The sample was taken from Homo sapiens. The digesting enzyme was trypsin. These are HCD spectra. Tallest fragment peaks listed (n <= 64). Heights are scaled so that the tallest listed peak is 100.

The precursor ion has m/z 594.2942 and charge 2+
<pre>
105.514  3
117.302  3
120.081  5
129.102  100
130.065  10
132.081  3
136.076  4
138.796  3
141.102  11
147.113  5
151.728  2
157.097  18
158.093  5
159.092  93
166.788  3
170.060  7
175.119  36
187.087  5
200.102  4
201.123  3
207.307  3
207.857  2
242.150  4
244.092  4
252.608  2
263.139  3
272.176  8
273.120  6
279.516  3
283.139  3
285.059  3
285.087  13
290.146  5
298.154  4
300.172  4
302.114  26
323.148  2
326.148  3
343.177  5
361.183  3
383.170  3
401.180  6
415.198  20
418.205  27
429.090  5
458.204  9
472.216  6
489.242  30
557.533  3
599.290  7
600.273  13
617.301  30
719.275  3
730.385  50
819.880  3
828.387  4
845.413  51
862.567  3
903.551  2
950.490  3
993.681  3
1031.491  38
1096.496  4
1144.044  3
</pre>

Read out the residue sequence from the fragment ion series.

The precursor m/z of 594.2942 at charge 2+ translates to a neutral mass of 1186.574 Da.

y ladder (C-terminus first), start = water + proton (19.018):
y1 175.119: +156.101 = R
y2 290.146: +115.027 = D
y3 361.183: +71.037 = A
y4 418.205: +57.022 = G
y5 489.242: +71.037 = A
y6 617.301: +128.059 = Q
y7 730.385: +113.084 = L/I
y8 845.413: +115.028 = D
y9 1031.491: +186.078 = W
Intact peptide (MH+) less the final y ion: 156.09 = a gap that could be R, or G + V

b ions: N-terminus first, starting mass one proton (1.007):
b? 157.097: +156.090 = a gap that could be R, or G + V
b? 343.177: +186.080 = W
b? 458.204: +115.027 = D

The steps fix <156.090>WDLQAGADR, where a mass stands for residues that they leave open. L = Leu or Ile.

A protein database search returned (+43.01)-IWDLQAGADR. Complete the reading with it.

156.090 = (+43.01)-I (calculated 156.090)
Its calculated mass is 1186.573 Da, and the precursor gives 1186.574.

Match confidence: 99%
Interpreted peaks: y1+ +R = 175.12, y2+ +D = 290.15, y3+ +A = 361.18, y4+ +G = 418.21, y5+ +A = 489.24, y6+ +Q = 617.30, y7+ +L = 730.39, y8+ +D = 845.41, y9+ +W = 1031.49, b1+ +(+43.01)-I = 157.10, b2+ +W = 343.18, b3+ +D = 458.20, y1-NH3+ = 158.09, y2-NH3+ = 273.12, y4-NH3+ = 401.18, y5-NH3+ = 472.22, y6-H2O+ = 599.29, y6-NH3+ = 600.27, y8-NH3+ = 828.39, a1+ = 129.10, internal-QA = 200.10, internal-LQ = 242.15, internal-GAD = 244.09, internal-WD = 302.11, internal-WDL = 415.20, W immonium = 159.09